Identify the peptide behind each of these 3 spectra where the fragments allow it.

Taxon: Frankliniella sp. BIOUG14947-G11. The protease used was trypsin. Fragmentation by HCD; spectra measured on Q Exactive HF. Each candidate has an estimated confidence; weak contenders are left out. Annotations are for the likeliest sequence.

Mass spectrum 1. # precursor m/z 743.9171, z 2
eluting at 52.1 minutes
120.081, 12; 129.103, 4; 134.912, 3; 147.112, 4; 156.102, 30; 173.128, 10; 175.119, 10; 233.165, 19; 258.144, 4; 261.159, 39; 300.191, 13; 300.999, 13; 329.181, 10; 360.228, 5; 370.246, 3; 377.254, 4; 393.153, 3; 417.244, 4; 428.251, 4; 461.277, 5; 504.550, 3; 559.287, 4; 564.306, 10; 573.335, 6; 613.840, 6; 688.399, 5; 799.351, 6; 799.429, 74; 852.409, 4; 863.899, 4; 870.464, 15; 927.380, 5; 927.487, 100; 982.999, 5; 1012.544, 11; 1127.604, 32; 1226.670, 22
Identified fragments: {"175.12": "y1 +R", "417.24": "y3 +LE", "573.34": "y5 +GV", "799.43": "y7 +PE", "870.46": "y8 +A", "927.49": "y9 +G", "1127.60": "y10 +K[Lactyl]", "564.31": "y10²⁺", "1226.67": "y11 +V", "613.84": "y11²⁺", "261.16": "b2 +LF", "360.23": "b3 +V", "688.40": "b6 +K[Lactyl]GA", "233.17": "a2", "258.14": "internal K[Lactyl]G", "300.19": "internal VK[Lactyl]", "329.18": "internal K[Lactyl]GA", "428.25": "internal VK[Lactyl]GA", "120.08": "imm(F)"}
Putative peptide: LFVK[Lactyl]GAPEGVLER
Assignment confidence: fairly high
Alternatives: none in contention
Calculated monoisotopic mass: 1485.8191 Da

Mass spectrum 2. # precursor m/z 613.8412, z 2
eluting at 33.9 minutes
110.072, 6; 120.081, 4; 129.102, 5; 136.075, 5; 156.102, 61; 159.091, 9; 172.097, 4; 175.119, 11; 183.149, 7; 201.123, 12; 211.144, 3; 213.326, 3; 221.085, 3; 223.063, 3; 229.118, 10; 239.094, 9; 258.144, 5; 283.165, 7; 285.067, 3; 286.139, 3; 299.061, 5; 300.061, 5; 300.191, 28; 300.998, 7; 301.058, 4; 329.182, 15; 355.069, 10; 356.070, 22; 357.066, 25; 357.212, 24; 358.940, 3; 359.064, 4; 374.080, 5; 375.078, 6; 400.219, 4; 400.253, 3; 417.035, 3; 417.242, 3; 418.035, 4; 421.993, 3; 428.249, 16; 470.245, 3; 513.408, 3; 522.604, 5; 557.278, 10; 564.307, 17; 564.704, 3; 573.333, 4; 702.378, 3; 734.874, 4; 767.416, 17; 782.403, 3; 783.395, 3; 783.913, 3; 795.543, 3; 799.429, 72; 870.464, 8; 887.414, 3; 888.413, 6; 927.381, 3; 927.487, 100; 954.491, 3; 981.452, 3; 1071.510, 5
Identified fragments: {"175.12": "y1 +R", "417.24": "y3 +LE", "573.33": "y5 +GV", "702.38": "y6 +E", "799.43": "y7 +P", "400.22": "y7²⁺", "870.46": "y8 +A", "927.49": "y9 +G", "564.31": "y10²⁺ +K[Lactyl]", "300.19": "b2 +VK[Lactyl]", "357.21": "b3 +G", "428.25": "b4 +A", "782.40": "y7-NH3", "283.17": "b2-NH3", "400.25": "a4", "258.14": "internal K[Lactyl]G", "286.14": "internal EGV", "329.18": "internal K[Lactyl]GA"}
Putative peptide: VK[Lactyl]GAPEGVLER
Assignment confidence: fairly high
Alternatives: none in contention
Calculated monoisotopic mass: 1225.6667 Da | Peptide ends: one end was not made by the enzyme

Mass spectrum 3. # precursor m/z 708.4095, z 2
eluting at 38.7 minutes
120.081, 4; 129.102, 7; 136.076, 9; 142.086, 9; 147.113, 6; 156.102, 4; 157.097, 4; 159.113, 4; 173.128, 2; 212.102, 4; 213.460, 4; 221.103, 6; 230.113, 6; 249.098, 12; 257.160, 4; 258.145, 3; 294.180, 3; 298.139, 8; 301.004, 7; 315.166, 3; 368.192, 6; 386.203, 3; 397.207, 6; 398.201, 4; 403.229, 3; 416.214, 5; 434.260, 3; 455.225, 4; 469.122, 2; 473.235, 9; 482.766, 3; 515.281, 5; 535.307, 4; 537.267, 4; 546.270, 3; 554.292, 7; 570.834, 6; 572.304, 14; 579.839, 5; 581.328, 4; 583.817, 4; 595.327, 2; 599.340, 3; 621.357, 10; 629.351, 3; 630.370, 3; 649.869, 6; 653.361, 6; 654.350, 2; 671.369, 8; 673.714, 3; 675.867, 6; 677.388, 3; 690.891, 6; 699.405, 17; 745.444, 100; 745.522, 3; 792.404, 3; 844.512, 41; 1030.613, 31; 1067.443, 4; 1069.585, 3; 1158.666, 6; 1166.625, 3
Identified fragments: {"147.11": "y1 +K", "434.26": "y4 +SSL", "535.31": "y5 +T", "745.44": "y7 +PL", "844.51": "y8 +V", "1030.61": "y9 +K[Carboxymethyl]", "1158.67": "y10 +Q", "579.84": "y10²⁺", "157.10": "b2 +VG", "258.15": "b3 +T", "386.20": "b4 +Q", "572.30": "b5 +K[Carboxymethyl]", "671.37": "b6 +V", "1069.59": "b10", "570.83": "y10-H2O²⁺", "621.36": "y11-H2O²⁺", "649.87": "y12-H2O²⁺", "368.19": "b4-H2O", "554.29": "b5-H2O", "653.36": "b6-H2O", "654.35": "b6-NH3", "129.10": "a2", "699.41": "p-H2O²⁺", "212.10": "internal TQ-H2O", "230.11": "internal TQ", "315.17": "internal QK[Carboxymethyl]", "398.20": "internal TQK[Carboxymethyl]-H2O", "416.21": "internal TQK[Carboxymethyl]", "473.24": "internal GTQK[Carboxymethyl]", "515.28": "internal TQK[Carboxymethyl]V", "599.34": "internal PLTSSL"}
Putative peptide: VGTQK[Carboxymethyl]VPLTSSLK
Assignment confidence: medium
Alternatives: none in contention